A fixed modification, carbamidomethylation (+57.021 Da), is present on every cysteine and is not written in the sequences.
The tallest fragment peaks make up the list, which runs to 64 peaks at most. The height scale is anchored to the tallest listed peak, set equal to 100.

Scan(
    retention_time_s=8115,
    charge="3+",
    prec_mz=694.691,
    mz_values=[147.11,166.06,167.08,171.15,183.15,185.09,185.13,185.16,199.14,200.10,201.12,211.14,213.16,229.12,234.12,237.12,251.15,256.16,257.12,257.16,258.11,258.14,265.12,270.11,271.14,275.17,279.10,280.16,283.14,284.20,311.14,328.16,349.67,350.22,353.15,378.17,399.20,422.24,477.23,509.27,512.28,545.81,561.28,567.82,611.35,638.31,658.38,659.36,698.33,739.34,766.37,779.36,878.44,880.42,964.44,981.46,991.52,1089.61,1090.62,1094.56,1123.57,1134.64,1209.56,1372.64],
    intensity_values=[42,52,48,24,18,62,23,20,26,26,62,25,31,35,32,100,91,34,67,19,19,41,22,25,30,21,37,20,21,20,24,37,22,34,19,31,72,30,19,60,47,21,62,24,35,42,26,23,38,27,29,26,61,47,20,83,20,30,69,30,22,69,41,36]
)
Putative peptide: GAQAAIVVYDITNQESFQK (very high, 99%)
Mods: none | Calculated monoisotopic mass: 2081.0429 Da | Share of listed intensity explained: 40% | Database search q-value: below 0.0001 | Protein: small monomeric GTPase (rab-5, P91857) | Neutral mass: 2081.051 Da | Order not fixed by the main ion series: G1-Q3
Fragment annotation: 981.46 y8, 399.20 b5, 257.12 b3, 509.27 y4, 512.28 b6, 880.42 y7, 147.11 y1, 638.31 y5, 1209.56 y10, 258.14 y2-NH3, 328.16 b4, 1372.64 y11, 611.35 b7, 256.16 internal AAI, 378.17 internal VYD, 271.14 internal AQA, 422.24 y3, 1094.56 y9, 766.37 y6, 311.14 b4-NH3, 275.17 y2, 284.20 internal AIV, 964.44 y8-NH3, 477.23 internal VVYD, 257.16 y2-H2O

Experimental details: Species listed for the study: Caenorhabditis elegans and Homo sapiens. Digested with trypsin. The peptide ions were fragmented by HCD; the mass spectrometer was Q Exactive HF.